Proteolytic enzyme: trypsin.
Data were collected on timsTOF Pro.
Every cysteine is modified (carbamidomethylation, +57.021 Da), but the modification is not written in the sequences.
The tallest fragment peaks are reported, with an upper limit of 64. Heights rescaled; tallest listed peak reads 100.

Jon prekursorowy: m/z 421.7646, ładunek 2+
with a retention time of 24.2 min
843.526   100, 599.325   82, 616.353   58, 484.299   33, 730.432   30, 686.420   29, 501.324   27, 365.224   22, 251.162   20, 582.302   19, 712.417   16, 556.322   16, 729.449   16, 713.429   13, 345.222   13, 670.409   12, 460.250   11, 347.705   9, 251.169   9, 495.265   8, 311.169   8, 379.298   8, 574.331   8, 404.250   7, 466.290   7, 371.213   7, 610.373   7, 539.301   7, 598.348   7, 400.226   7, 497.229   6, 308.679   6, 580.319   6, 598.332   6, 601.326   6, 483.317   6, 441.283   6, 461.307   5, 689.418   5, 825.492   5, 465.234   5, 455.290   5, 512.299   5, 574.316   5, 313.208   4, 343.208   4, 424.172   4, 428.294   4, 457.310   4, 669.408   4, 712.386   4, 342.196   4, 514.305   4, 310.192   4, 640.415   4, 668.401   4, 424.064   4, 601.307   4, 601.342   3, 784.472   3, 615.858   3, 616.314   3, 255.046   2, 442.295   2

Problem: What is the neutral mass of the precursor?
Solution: Result 841.515 Da; calc: (m/z − 1.00728) × 2.

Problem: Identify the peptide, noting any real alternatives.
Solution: LIDLGRR
Confidence: 0.98
Not ruled out: none

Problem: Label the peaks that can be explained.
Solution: 251.169 y4^2+; 308.679 y5^2+; 313.208 y2-H2O; 342.196 b3; 365.224 y6^2+; 371.213 y3-NH3; 455.290 b4; 483.317 y4-H2O; 484.299 y4-NH3; 501.324 y4; 512.299 b5; 598.348 y5-H2O; 599.325 y5-NH3; 616.353 y5; 640.415 a6; 668.401 b6; 712.417 y6-NH3; 729.449 y6